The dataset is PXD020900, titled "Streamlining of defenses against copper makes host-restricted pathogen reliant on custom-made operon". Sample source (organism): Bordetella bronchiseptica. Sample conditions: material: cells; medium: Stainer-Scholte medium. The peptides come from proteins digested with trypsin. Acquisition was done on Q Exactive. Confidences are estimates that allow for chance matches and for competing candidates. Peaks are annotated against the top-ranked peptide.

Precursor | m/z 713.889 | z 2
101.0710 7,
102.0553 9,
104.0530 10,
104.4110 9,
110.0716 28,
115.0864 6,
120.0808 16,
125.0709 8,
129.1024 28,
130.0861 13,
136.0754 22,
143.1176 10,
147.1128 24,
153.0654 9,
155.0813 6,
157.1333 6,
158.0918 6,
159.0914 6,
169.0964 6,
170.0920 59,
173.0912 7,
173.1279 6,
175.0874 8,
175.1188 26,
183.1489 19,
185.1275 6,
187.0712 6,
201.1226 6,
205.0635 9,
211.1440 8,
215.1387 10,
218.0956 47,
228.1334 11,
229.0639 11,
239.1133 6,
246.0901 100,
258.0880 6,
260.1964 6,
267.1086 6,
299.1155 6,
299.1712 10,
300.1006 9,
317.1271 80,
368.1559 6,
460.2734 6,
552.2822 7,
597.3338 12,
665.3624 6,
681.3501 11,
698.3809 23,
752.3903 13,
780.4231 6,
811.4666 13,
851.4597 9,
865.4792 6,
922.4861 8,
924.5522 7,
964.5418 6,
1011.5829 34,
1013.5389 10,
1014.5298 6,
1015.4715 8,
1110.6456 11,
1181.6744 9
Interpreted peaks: 102.0553 = E immonium; 104.0530 = M immonium; 110.0716 = H immonium; 129.1024 = y1-H2O+; 130.0861 = y1-NH3+; 147.1128 = y1+; 157.1333 = internal-AI-CO; 173.1279 = internal-SL-CO; 185.1275 = internal-AI; 201.1226 = internal-SL; 215.1387 = internal-IT; 218.0956 = a2+; 229.0639 = b2-NH3+; 239.1133 = internal-TH; 246.0901 = b2+; 260.1964 = y2+; 267.1086 = internal-HE; 299.1155 = b3-H2O+; 300.1006 = b3-NH3+; 317.1271 = b3+; 368.1559 = internal-THE; 460.2734 = y4+; 597.3338 = y5+; 681.3501 = y6-NH3+; 698.3809 = y6+; 811.4666 = y7+; 924.5522 = y8+; 1011.5829 = y9+; 1110.6456 = y10+; 1181.6744 = y11+
Top hit: NMAVSLITHEAIK (50%); else NMAVSLLTHEAIK (50%)
Leucine and isoleucine cannot be told apart here.
Neutral mass: 1425.763 Da